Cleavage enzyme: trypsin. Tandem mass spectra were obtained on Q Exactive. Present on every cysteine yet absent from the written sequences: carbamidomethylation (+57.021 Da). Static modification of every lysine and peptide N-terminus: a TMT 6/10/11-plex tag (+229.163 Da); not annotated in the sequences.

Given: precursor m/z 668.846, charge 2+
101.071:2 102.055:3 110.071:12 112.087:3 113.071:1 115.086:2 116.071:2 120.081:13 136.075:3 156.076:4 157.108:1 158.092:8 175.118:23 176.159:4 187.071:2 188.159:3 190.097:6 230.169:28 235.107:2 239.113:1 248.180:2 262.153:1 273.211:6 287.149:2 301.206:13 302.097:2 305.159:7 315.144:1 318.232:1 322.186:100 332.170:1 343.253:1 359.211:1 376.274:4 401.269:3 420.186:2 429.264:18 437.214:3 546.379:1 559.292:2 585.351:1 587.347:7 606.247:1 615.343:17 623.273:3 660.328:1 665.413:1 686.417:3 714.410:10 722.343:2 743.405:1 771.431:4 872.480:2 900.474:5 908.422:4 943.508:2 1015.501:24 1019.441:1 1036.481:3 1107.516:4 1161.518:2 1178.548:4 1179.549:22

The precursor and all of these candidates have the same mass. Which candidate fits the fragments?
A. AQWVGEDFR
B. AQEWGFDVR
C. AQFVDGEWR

A
How many b and y ions does each candidate match? 14 for A, 5 for B and 5 for C.

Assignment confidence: confident, 99%
Ion assignments: 322.19 y2 | 230.17 cleaved tag | 1015.50 b7 | 175.12 y1 | 429.26 b2 | 615.34 b3 | 301.21 b1 | 120.08 imm F | 714.41 b4 | 158.09 y1-NH3 | 305.16 y2-NH3 | 587.35 a3 | 273.21 a1 | 900.47 b6 | 908.42 y7 | 771.43 b5 | 437.21 y3 | 623.27 y5 | 401.27 a2 | 1036.48 y8 | 112.09 imm R-NH3 | 102.06 imm E | 686.42 a4 | 722.34 y6 | 302.10 internal GED | 101.07 imm Q | 287.15 internal QW-CO | 872.48 a6 | 420.19 y3-NH3 | 187.07 internal GE | 315.14 internal QW | 606.25 y5-NH3 | 157.11 y1-H2O | 660.33 precursor-NH3²⁺